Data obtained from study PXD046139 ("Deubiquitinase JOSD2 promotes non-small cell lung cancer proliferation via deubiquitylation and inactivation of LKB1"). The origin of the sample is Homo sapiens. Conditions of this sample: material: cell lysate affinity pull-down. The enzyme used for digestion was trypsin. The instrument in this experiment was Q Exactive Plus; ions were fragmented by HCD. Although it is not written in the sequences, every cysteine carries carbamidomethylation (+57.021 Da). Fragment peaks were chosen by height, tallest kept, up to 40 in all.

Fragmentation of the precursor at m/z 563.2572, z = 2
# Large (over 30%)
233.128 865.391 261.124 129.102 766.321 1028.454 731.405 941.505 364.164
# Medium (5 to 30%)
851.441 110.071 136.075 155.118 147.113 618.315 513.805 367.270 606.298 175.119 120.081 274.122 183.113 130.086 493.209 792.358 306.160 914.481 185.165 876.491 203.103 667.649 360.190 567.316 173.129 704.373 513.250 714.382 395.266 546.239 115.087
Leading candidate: PYVCLECGK
ID confidence: high
Other possibilities: none
Mods: only the fixed ones
Monoisotopic mass: 1124.4995 Da
Share of listed intensity explained: 58%
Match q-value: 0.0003
Organism: Homo sapiens
Observed mass: 1124.500 Da
Residues whose order the peaks leave open: C7-G8
Explained peaks: [(147.113, "y1 +K"), (364.164, "y3 +CG"), (493.209, "y4 +E"), (606.298, "y5 +L"), (766.321, "y6 +C"), (865.391, "y7 +V"), (1028.454, "y8 +Y"), (261.124, "b2 +PY"), (360.190, "b3 +V"), (129.102, "y1-H2O"), (130.086, "y1-NH3"), (233.128, "a2"), (274.122, "CL internal"), (136.075, "imm. Y")]